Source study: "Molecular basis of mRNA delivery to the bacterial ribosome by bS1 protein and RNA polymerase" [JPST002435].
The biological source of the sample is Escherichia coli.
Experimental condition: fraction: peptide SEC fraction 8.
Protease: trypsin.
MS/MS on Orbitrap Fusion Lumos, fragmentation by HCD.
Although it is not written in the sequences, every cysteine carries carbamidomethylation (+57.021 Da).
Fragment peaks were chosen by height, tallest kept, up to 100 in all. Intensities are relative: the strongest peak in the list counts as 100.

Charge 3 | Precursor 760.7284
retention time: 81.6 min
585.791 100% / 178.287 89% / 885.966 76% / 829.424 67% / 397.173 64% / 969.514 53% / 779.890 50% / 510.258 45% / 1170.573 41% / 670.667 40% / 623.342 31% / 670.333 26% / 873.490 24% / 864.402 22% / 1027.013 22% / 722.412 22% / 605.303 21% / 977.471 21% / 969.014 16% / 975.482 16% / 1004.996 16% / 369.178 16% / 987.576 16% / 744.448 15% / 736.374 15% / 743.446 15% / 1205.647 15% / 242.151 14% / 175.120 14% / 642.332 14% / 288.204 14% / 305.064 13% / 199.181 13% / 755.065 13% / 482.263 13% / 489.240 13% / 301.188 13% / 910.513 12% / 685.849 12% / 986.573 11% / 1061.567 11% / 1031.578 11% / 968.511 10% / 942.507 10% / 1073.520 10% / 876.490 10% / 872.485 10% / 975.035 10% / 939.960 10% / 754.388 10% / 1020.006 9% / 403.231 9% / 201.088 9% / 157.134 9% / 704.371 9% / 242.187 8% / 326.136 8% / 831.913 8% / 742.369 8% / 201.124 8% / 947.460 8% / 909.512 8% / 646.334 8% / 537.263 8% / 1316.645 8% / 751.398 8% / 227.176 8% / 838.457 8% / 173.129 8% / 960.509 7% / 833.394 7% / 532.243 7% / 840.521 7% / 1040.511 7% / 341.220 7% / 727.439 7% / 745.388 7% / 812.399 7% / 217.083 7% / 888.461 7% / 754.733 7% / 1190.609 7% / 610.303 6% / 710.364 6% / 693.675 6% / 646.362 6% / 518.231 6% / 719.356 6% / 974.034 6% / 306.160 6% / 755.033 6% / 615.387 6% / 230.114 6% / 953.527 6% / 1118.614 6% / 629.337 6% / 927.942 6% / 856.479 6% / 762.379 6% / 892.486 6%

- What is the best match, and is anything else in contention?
  - (-17.03)-QVDAIIVSTSLPPEHPFYQR (high, 99%)

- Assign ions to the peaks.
  int SL-CO (173.129), y1 (175.120), int II-CO (199.181), int SL (201.124), int II (227.176), b3 (326.136), a4 (369.178), b4 (397.173), a5 (482.263), b5 (510.258), y8^2+ (537.263), y9^2+ (585.791), b6 (623.342), y10^2+ (642.332), y11^2+ (685.849), y5 (710.364), b7 (722.412), y12^2+ (736.374), p-H2O^3+ (754.733), p-H2O^3+ 13C (755.065), y13^2+ (779.890), y14^2+ (829.424), y15^2+ (885.966), b9-H2O (892.486), y16^2+ (942.507), y17-H2O^2+ (969.014), y17-NH3^2+ (969.514), y8 (1073.520), y9 (1170.573)

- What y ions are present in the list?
  y1, y5, y8, y9, y10, y11, y12, y13, y14, y15 and y16.

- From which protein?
  Catabolite repressor/activator (cra, P0ACP3), residues 117 to 136.

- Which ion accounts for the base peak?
  You are looking at y9^2+ at m/z 585.791, which corresponds to the last 9 residues (PPEHPFYQR), charge 2+.

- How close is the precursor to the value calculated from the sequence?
  Calculation gives m/z 760.7268, hence an error of +2.1 ppm.